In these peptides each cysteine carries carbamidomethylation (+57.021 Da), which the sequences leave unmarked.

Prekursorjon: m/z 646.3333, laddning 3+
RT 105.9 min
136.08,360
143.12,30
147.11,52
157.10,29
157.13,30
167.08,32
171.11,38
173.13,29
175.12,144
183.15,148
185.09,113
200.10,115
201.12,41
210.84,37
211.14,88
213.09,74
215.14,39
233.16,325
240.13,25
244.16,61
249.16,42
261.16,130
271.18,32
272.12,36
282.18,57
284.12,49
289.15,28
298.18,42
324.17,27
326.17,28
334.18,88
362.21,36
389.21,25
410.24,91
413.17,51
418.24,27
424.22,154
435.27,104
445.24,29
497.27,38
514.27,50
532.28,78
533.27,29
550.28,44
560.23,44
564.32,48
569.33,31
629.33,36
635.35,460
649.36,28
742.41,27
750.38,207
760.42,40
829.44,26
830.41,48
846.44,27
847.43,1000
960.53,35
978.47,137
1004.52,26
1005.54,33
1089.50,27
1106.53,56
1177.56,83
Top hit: FITTSPIAQMPDAEFIR
Confidence: 99%
Explained intensity: 77%
Bond coverage: 12 of 16
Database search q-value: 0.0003
Neutral mass: 1935.978 Da
Ion assignments: int SP-CO at 157.10 | int SP-H2O at 167.08 | y1 at 175.12 | int PI-CO at 183.15 | int SP at 185.09 | int AQ at 200.10 | int PI at 211.14 | int PD at 213.09 | int IT at 215.14 | a2 at 233.16 | b2 at 261.16 | y2-NH3 at 271.18 | int PIA at 282.18 | int PDA at 284.12 | int SPI at 298.18 | b3 at 362.21 | int PIAQ at 410.24 | int PDAE at 413.17 | y3-NH3 at 418.24 | y7++ at 424.22 | y3 at 435.27 | b4-H2O at 445.24 | b5-H2O at 532.28 | b5 at 550.28 | int PDAEF at 560.23 | y4 at 564.32 | b6-H2O at 629.33 | y5 at 635.35 | b7-H2O at 742.41 | y6 at 750.38 | b7 at 760.42 | y7-NH3 at 830.41 | y7 at 847.43 | y8 at 978.47 | y9-NH3 at 1089.50 | y9 at 1106.53 | y10 at 1177.56

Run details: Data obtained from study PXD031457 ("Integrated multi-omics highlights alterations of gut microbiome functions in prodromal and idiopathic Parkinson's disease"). Sample conditions: organism: human gut metagenome; material: feces. Proteolytic enzyme: trypsin. Spectra from Q Exactive HF.